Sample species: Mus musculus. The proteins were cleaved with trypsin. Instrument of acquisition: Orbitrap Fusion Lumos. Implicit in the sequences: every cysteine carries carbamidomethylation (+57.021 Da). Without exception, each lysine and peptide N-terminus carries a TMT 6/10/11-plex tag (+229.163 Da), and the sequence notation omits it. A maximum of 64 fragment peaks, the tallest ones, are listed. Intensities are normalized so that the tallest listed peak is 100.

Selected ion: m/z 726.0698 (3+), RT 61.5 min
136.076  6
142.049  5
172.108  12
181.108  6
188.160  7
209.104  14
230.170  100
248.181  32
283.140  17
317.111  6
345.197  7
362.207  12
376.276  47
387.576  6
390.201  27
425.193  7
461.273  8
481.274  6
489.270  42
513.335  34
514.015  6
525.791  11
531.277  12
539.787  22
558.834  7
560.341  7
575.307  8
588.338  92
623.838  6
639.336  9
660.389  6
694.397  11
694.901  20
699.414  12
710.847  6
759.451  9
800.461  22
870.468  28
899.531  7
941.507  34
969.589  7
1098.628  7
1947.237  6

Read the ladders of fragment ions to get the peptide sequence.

For the precursor at m/z 726.0698 in charge state 3+, the neutral mass is 2175.188 Da.

The y ions, taken from the C-terminus, build up from water plus a proton (19.018):
y1 376.276: +357.258 = K(+229.16)
y2 513.335: +137.059 = H
y3 699.414: +186.079 = W
y4 800.461: +101.047 = T
y5 899.531: +99.070 = V
y7 1098.628: +199.097 = a gap that fits A + Q (order open)
Taking the last y ion from MH+ leaves 1077.57 = a gap (residues unknown)

The b-ion series, read from the N-terminus, with a start of 1.007 (one proton):
b1 390.201: +389.194 = C(+57.02) with the terminal +229.16
b2 489.270: +99.069 = V
b3 588.338: +99.068 = V
b? 870.468: +282.130 = a gap (residues unknown)
b? 941.507: +71.039 = A

Between the cleavages of b 941.507 and y 1098.628, by the precursor mass: 137.07 = H

Together the steps give CVV[282.130]AH[199.097]VTWHK, with each open stretch written as its mass.

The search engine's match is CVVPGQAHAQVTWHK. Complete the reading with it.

The gap of 282.130 is PGQ, calculated 282.133.
The gap of 199.097 is AQ, calculated 199.096.
Calculated mass 2175.178 Da; observed 2175.188 Da.

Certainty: confident
Marked peaks: 376.276 y1; 513.335 y2; 699.414 y3; 800.461 y4; 899.531 y5; 1098.628 y7; 390.201 b1; 489.270 b2; 588.338 b3; 870.468 b6; 941.507 b7; 539.787 b8²⁺; 575.307 b9²⁺; 639.336 b10²⁺; 531.277 b8-NH3²⁺; 362.207 a1; 461.273 a2; 560.341 a3; 181.108 int. AH-CO; 209.104 int. AH; 283.140 int. PGQ; 425.193 int. TWH; 230.170 cleaved tag